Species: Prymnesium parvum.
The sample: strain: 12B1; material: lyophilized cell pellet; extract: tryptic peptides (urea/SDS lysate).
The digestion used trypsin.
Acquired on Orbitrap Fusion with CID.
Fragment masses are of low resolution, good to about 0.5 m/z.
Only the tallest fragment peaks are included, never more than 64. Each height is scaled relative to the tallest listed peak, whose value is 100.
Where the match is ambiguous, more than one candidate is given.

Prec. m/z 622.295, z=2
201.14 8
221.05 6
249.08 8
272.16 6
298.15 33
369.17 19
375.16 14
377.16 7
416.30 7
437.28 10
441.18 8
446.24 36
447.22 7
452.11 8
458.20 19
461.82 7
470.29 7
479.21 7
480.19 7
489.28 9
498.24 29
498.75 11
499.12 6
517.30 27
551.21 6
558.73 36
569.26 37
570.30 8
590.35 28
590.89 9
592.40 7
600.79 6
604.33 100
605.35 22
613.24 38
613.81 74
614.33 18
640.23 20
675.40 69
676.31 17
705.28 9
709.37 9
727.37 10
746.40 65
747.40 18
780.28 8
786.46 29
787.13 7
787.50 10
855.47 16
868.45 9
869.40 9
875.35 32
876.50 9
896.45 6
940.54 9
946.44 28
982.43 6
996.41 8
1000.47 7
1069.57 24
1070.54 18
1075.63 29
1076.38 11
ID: PAEAEAASAAAER - 90%
Monoisotopic mass: 1242.5840 Da
Bond coverage: 11 of 12
Observed mass: 1242.575 Da
Residues whose order the peaks leave open: P1-A2
What each peak is: 375.16 y3, 446.24 y4, 517.30 y5, 604.33 y6, 675.40 y7, 746.40 y8, 875.35 y9, 946.44 y10, 1075.63 y11, 298.15 b3, 369.17 b4, 498.24 b5, 569.26 b6, 640.23 b7, 727.37 b8, 869.40 b10, 940.54 b11, 1069.57 b12, 551.21 b6-18, 709.37 b8-18, 780.28 b9-18, 470.29 a5, 613.24 p-18^2, 447.22 y4 isotope, 570.30 b6 isotope, 605.35 y6 isotope, 676.31 y7 isotope, 747.40 y8 isotope, 876.50 y9 isotope, 1070.54 b12 isotope